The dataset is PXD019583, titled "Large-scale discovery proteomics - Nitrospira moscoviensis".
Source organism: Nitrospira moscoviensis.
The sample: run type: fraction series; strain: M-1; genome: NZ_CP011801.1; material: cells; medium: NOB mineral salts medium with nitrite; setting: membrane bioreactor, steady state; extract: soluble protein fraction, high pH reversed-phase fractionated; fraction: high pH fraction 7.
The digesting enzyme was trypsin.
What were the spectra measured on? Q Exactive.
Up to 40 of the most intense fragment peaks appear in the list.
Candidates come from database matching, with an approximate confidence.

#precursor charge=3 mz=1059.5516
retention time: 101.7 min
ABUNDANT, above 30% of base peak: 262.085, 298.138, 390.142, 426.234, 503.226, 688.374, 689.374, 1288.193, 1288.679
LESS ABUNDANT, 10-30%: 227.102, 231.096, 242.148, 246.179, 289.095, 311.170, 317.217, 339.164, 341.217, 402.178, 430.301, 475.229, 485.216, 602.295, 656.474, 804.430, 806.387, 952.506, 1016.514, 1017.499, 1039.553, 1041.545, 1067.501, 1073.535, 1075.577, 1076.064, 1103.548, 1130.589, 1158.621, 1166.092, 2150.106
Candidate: TC[Carbamidomethyl]QLVPEAKPATEQDYGKEFLDLILAVK
Chance of being right: 0.90
Modified residues: carbamidomethylation on C2
Formula: C143H230N34O45S
Monoisotopic mass: 3175.6475 Da
Mass error: -4.6 ppm
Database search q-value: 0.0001
Protein: Gamma-glutamyl phosphate reductase (proA, A0A0K2GFW8)
Taxon: Nitrospira moscoviensis
Residues the ladder does not order: T1-C2, P6-K9, P10-D22, V27-K28
Explained peaks:
y2	246.179
b2	262.085
internal PEA	298.138
y3	317.217
internal QLV	341.217
b3	390.142
internal C[Carbamidomethyl]QL	402.178
internal PEAK	426.234
y4	430.301
a4	475.229
b4-H2O	485.216
b4	503.226
b5	602.295
y6	656.474
y19++	1075.577
y23++	1288.193
y19	2150.106